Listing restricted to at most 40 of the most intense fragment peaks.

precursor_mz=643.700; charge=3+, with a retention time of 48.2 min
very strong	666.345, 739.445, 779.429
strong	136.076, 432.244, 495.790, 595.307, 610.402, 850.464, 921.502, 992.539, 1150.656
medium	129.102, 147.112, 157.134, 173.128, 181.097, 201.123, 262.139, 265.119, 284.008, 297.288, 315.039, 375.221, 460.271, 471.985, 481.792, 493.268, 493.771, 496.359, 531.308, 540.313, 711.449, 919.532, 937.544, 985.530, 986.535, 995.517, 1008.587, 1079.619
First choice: LRIINEPTAAAIAYGLDK (firm)
PTMs: none; Elemental formula: C87H145N23O26; Monoisotopic mass: 1928.0731 Da; Measured neutral mass: 1928.078 Da
Ions assigned: {"y1-H2O": 129.10, "immonium Y": 136.08, "y1": 147.11, "y2": 262.14, "y3": 375.22, "y4": 432.24, "b8-H2O++": 460.27, "b9-H2O++": 495.79, "b4": 496.36, "b10-H2O++": 531.31, "b10++": 540.31, "y5": 595.31, "b5": 610.40, "y6": 666.35, "a6": 711.45, "b6": 739.45, "y7": 779.43, "y8": 850.46, "b8-H2O": 919.53, "y9": 921.50, "b8": 937.54, "y10": 992.54, "b9": 1008.59, "b10": 1079.62, "b11": 1150.66}

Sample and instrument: organism=Homo sapiens. The data were collected using HCD fragmentation.